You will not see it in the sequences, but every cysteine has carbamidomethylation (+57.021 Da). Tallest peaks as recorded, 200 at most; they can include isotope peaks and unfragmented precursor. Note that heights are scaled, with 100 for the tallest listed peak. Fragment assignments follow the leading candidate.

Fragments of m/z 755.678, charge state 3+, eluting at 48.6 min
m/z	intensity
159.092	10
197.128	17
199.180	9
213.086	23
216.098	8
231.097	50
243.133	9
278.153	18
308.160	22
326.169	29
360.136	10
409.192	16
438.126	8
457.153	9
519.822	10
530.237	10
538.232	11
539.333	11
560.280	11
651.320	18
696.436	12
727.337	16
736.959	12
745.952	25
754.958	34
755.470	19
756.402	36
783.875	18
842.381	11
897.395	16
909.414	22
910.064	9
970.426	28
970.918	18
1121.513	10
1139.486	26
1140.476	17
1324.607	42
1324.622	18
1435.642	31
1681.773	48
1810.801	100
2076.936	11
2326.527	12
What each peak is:
- 278.153: y2
- 409.192: y3
- 538.232: y4
- 651.320: y5
- 909.414: y7
- 1139.486: y9
- 1324.607: y11
- 727.337: y12++
- 783.875: y13++
- 1681.773: y14
- 1810.801: y15
- 970.426: y16++
- 326.169: b3
- 1435.642: y12-H2O
- 897.395: y15-NH3++
- 308.160: b3-H2O
- 197.128: a2
- 213.086: internal TE-H2O
- 231.097: internal TE
- 243.133: internal LE
Candidate: [-17.0265]-QITEEDLEGKTEEEIEMMK
ID confidence: 98%
Chemical formula: C94H153N21O39S2
Theoretical neutral mass: 2264.0076 Da
Explained intensity: 62%
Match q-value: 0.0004

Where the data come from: For digestion, trypsin was used. Analysis was carried out on Q Exactive Plus.